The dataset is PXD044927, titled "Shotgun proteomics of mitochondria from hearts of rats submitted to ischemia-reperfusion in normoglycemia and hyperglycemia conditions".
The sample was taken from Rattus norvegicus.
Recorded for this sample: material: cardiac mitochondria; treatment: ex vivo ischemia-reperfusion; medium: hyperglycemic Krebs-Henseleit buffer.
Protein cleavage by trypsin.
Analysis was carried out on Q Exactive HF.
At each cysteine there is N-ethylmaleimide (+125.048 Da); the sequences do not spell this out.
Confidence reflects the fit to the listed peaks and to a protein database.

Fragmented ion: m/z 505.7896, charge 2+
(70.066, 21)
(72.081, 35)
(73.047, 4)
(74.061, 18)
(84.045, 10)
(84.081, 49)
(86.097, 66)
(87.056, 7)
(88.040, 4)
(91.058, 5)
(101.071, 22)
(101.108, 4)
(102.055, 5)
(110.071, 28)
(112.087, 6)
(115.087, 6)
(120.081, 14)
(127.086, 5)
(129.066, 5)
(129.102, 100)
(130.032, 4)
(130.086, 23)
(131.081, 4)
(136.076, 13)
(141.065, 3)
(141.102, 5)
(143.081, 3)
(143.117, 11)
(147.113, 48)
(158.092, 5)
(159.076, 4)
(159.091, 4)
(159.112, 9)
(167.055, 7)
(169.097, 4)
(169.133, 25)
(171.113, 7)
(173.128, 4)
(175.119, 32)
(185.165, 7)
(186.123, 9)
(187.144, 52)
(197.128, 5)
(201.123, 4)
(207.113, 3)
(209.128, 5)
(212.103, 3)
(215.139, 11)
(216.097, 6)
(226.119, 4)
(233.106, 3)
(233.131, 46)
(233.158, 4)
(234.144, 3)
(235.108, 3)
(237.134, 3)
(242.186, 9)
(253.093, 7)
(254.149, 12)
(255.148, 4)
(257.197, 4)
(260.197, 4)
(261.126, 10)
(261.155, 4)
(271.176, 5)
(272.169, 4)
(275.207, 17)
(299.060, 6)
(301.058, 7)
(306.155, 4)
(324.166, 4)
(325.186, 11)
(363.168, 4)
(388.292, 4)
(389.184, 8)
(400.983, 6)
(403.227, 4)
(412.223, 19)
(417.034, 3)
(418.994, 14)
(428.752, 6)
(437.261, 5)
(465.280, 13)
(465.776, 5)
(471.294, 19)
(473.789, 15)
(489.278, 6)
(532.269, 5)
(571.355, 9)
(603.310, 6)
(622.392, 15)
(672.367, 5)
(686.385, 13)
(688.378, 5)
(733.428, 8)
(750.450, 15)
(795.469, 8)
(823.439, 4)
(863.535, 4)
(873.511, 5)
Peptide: M(ox)LQSFIKK
Posterior probability: 0.99
Close rivals: n/a
Chemical formula: C46H79N11O12S | Error: +1.6 ppm | Explained intensity: 44% | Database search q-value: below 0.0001 | Observed mass: 1009.565 Da | Order not shown by the fragments: S4-F5
Peaks accounted for: 84.05 [Imm-Q-NH3] | 84.08 [Imm-K-NH3] | 86.10 [Imm-L/I] | 101.07 [Imm-Q] | 101.11 [Imm-K] | 120.08 [Imm-F] | 129.10 [y1-H2O] | 130.09 [y1-NH3] | 147.11 [y1] | 197.13 [b2-CH4SO] | 233.13 [a2] | 257.20 [y2-H2O] | 261.13 [b2] | 275.21 [y2] | 325.19 [b3-CH4SO] | 363.17 [internal QSF] | 388.29 [y3] | 389.18 [b3] | 473.79 [prec-CH4SO^2] | 622.39 [y5] | 672.37 [b6-CH4SO] | 733.43 [y6-NH3] | 750.45 [y6] | 863.54 [y7]
Likely co-fragmented peptide: SVHDLSVPR (2+, m/z 505.27): 175.12 [y1] | 272.17 [y2] | 324.17 [b3] | 571.36 [y5] | 686.39 [y6] | 823.44 [y7]